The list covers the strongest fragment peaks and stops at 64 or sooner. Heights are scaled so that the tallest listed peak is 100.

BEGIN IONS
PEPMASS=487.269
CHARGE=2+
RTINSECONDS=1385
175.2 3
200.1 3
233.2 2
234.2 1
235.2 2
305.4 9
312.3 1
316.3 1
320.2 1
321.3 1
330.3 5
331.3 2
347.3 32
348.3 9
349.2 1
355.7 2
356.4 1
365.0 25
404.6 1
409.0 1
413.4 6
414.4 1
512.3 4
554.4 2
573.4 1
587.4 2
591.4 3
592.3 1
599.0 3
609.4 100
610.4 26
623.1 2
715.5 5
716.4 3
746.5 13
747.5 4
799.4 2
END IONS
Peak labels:
175.2: y1+
200.1: a2+
305.4: y5++
347.3: b3-H2O+
365.0: y6-H2O++
413.4: y3+
414.4: y3+ isotope
512.3: y4+
591.4: y5-H2O+
609.4: y5+
610.4: y5+ isotope
746.5: y6+
747.5: y6+ isotope
799.4: b7+
Peptide: NIHPVTHR
Probability: 99%
Modified residues: none; Chemical formula: C42H68N16O11; Backbone bonds with an ion: 5 of 7; Order taken from the database: N1-I2, T6-H7

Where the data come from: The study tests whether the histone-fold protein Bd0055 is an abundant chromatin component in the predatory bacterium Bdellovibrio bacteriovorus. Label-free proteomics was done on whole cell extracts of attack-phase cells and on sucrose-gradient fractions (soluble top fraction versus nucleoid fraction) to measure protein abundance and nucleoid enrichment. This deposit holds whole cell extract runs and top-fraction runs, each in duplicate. Conditions of this sample: organism: Bdellovibrio bacteriovorus; material: cells; extract: sucrose gradient top fraction (soluble cytosolic proteins); method: LTQ Orbitrap Velos, CID, 120 min stepped gradient. The peptides come from proteins digested with trypsin. The fragments were produced by CID. Fragment masses are of low resolution, good to about 0.5 m/z.